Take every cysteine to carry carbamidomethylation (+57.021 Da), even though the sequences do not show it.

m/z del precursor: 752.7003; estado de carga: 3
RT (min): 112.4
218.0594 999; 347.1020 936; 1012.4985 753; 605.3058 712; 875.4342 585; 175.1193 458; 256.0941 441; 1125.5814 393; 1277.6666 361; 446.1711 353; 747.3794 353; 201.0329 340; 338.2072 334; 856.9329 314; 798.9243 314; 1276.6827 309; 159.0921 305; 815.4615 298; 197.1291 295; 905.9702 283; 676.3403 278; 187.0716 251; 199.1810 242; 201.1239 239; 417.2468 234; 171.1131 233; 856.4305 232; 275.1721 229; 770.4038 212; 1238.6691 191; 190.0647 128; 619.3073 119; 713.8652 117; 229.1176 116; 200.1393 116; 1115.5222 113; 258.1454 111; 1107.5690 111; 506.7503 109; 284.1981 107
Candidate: GCEVVDGLGMLLHQAAPGFER (99%)
Precursor error: -1.6 ppm; Matched intensity: 67%; Backbone bonds with an ion: 15 of 20; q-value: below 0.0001; Measured neutral mass: 2255.079 Da; Residues the ladder does not order: G1-C2, G9-M10, P17-E20
Fragment matches: 175.1193: y1+ +R | 605.3058: y5+ | 676.3403: y6+ +A | 747.3794: y7+ +A | 875.4342: y8+ +Q | 1012.4985: y9+ +H | 506.7503: y9++ | 1125.5814: y10+ +L | 1238.6691: y11+ +L | 713.8652: y13++ +GM | 770.4038: y14++ +L | 798.9243: y15++ +G | 856.4305: y16++ +D | 905.9702: y17++ +V | 218.0594: b2+ +GC | 347.1020: b3+ +E | 446.1711: b4+ +V | 1107.5690: y10-H2O+ | 190.0647: a2+ | 171.1131: GL internal | 201.1239: EV-CO internal | 229.1176: EV internal | 856.9329: y16++ isotope

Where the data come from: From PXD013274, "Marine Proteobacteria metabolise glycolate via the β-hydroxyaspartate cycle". Species sampled: Paracoccus denitrificans PD1222. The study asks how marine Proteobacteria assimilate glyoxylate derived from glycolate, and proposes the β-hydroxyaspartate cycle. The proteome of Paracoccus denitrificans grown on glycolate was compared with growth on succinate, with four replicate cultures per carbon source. Recorded for this sample: strain: PD1222; material: cells; time: mid-exponential phase; extract: SDS lysate, tryptic peptides (SP3). The enzyme used for digestion was trypsin. The measurements were made on Q Exactive.